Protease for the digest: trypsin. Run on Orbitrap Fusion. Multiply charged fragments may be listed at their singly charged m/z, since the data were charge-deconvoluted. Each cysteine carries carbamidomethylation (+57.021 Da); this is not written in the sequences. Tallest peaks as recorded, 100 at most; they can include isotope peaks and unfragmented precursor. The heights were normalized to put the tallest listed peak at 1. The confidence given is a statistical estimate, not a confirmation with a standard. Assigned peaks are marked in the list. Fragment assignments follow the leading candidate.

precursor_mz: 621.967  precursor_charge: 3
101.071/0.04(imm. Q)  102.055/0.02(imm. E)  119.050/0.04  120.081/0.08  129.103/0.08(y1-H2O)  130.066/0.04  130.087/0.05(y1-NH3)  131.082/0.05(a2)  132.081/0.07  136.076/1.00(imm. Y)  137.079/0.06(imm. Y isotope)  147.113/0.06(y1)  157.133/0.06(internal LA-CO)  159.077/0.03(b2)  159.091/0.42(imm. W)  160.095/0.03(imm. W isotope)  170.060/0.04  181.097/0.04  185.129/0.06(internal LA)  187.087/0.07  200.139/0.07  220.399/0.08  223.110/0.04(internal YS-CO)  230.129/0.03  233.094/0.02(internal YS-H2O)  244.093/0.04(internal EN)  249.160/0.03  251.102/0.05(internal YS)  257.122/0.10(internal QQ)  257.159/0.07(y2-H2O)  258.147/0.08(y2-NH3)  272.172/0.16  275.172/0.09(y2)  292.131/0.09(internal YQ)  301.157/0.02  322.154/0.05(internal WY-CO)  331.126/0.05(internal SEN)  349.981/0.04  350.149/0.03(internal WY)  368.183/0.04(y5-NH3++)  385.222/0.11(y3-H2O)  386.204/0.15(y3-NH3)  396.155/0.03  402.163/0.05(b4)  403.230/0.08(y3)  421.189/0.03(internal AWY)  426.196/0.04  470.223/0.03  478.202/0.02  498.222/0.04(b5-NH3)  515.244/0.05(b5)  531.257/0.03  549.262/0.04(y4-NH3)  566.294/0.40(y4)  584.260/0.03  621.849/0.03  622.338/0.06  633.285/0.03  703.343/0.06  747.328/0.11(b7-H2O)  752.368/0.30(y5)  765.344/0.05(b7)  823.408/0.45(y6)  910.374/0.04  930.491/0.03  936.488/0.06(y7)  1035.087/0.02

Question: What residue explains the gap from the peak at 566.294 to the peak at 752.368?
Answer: The step is 186.074; tryptophan (W) has residue mass 186.079 and matches it.

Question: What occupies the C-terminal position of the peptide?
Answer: K = lysine.

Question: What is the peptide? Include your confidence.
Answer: ASENIYSYLAWYQQK
Conf.: 0.99
Alternative assignments: none found

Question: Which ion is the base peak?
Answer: What appears at m/z 136.076 is imm. Y, namely the immonium ion of tyrosine.

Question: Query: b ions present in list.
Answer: b2, b4, b5 and b7.

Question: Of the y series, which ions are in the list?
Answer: y1, y2, y3, y4, y5, y6 and y7.

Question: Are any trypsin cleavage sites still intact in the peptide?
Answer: Missed cleavages: none.